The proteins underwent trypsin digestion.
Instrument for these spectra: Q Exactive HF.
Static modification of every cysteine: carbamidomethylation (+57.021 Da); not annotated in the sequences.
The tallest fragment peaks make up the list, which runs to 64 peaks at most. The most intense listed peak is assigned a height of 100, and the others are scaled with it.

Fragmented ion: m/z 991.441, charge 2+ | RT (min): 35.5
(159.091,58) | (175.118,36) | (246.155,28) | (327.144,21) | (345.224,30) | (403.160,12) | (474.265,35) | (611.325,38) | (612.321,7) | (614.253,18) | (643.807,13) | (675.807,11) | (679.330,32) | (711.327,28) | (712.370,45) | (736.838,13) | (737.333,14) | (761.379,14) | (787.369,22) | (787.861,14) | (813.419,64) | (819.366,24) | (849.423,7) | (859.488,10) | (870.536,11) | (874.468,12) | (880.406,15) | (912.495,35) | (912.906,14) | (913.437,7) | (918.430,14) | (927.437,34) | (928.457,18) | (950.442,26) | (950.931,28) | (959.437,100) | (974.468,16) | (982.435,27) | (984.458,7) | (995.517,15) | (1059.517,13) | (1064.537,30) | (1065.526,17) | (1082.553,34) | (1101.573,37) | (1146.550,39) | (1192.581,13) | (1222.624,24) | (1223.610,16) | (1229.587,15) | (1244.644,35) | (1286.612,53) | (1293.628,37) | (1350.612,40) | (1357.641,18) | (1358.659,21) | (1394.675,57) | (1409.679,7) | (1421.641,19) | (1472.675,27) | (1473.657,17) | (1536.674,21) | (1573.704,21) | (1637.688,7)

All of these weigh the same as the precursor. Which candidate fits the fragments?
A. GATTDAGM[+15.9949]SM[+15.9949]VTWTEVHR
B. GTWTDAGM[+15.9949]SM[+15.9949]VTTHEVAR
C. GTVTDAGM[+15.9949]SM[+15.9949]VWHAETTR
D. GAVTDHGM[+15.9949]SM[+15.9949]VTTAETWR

The answer is B. How many b and y ions does each candidate match? 3 for A, 16 for B, 2 for C and 1 for D.

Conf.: near certain
Ions assigned: 159.091 (immonium W), 175.118 (y1), 246.155 (y2), 327.144 (b3-H2O), 345.224 (y3), 403.160 (internal WTD), 474.265 (y4), 611.325 (y5), 614.253 (b6-H2O), 643.807 (y12-CH4SO²⁺), 675.807 (y12²⁺), 679.330 (y13-CH4SO²⁺), 711.327 (y13²⁺), 712.370 (y6), 787.369 (y15-CH4SO²⁺), 813.419 (y7), 819.366 (y15²⁺), 912.495 (y8), 959.437 (prec-CH4SO²⁺), 982.435 (prec-H2O²⁺), 995.517 (y9-CH4SO), 1059.517 (y9), 1082.553 (y10-CH4SO), 1146.550 (y10), 1229.587 (y11-CH4SO), 1286.612 (y12-CH4SO), 1350.612 (y12), 1357.641 (y13-CH4SO), 1421.641 (y13), 1472.675 (y14-CH4SO), 1536.674 (y14)